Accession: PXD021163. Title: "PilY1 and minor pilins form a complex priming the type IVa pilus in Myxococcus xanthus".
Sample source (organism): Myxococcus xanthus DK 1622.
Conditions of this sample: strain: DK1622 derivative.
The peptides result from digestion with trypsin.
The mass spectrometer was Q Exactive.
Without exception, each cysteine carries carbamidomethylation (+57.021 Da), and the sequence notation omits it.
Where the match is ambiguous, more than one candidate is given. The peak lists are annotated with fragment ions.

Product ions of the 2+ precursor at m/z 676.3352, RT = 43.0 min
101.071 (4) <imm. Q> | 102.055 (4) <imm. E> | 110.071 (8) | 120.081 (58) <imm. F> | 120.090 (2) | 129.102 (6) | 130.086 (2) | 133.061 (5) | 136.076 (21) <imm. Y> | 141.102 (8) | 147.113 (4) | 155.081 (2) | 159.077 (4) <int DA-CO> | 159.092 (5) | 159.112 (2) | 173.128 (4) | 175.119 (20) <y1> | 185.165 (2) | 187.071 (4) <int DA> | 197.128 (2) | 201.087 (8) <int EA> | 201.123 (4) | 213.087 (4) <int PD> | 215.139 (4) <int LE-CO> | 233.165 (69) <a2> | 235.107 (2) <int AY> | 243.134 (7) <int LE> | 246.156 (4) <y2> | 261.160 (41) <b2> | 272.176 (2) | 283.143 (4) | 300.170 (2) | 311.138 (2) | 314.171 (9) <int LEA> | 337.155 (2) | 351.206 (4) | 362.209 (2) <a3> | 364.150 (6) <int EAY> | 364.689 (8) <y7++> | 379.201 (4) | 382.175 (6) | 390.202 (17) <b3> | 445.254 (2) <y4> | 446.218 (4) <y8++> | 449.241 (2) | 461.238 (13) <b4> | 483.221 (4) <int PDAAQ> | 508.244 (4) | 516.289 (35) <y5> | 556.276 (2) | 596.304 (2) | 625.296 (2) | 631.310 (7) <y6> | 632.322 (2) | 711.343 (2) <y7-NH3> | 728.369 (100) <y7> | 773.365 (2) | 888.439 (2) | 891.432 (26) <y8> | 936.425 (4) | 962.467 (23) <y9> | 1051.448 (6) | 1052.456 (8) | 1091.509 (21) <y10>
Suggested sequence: FLEAYPDAAQAR
ID confidence: confident, 99%
Monoisotopic mass: 1350.6568 Da
Share of listed intensity explained: 82%
Bond coverage: 9 of 11
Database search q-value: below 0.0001
Source protein: Lipoprotein (MXAN_3471, Q1D6Q5)
Neutral mass: 1350.656 Da
Residues the ladder does not order: F1-L2, A9-Q10